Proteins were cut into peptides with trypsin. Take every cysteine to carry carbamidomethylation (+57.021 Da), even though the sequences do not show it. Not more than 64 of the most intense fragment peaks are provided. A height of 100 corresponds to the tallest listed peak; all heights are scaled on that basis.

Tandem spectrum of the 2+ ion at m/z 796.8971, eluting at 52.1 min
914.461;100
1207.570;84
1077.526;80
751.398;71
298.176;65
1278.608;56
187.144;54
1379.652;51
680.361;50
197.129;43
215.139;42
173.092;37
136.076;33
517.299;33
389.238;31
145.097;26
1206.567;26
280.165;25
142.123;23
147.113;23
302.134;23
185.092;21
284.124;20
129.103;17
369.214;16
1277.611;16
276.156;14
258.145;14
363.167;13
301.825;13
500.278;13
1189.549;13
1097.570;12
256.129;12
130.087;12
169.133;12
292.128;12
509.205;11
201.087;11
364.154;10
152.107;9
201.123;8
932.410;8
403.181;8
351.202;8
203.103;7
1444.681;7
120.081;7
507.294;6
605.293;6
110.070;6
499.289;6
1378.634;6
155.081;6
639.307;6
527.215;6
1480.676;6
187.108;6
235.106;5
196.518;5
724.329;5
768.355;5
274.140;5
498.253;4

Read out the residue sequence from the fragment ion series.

Neutral mass 1591.780 Da (precursor m/z 796.8971, 2+).

y series, C-terminal end first, starting from the mass of water plus a proton (19.018):
y1 147.113: +128.095 = K
y2 276.156: +129.043 = E
y3 389.238: +113.082 = L/I
y4 517.299: +128.061 = Q
y5 680.361: +163.062 = Y
y6 751.398: +71.037 = A
y7 914.461: +163.063 = Y
y8 1077.526: +163.065 = Y
y9 1206.567: +129.041 = E
y10 1277.611: +71.044 = A
Step from the last y ion to MH+: 315.18 = unidentified residues

Result: (315.18 Da)AEYYAYQLEK, incomplete where a mass is shown. Leu and Ile weigh the same, so both are written L.

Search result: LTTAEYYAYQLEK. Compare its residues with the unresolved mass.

LTT weighs 315.179, for the gap of 315.18.
Calculated mass 1591.777 Da; observed 1591.780 Da.

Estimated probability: 0.99
Explained peaks: 147.113 -> y1 | 276.156 -> y2 | 389.238 -> y3 | 517.299 -> y4 | 680.361 -> y5 | 751.398 -> y6 | 914.461 -> y7 | 1077.526 -> y8 | 1206.567 -> y9 | 1277.611 -> y10 | 639.307 -> y10^2 | 215.139 -> b2 | 129.103 -> y1-H2O | 130.087 -> y1-NH3 | 258.145 -> y2-H2O | 499.289 -> y4-H2O | 1189.549 -> y9-NH3 | 197.129 -> b2-H2O | 298.176 -> b3-H2O | 369.214 -> b4-H2O | 498.253 -> b5-H2O | 187.144 -> a2 | 145.097 -> internal TA-CO | 155.081 -> internal TA-H2O | 173.092 -> internal TA | 185.092 -> internal TT-H2O | 201.087 -> internal AE | 203.103 -> internal TT | 235.106 -> internal YA | 256.129 -> internal TTA-H2O | 274.140 -> internal TTA | 284.124 -> internal TAE-H2O | 292.128 -> internal YQ | 302.134 -> internal TAE | 363.167 -> internal AYQ | 403.181 -> internal TTAE | 527.215 -> internal AEYY | 136.076 -> Imm-Y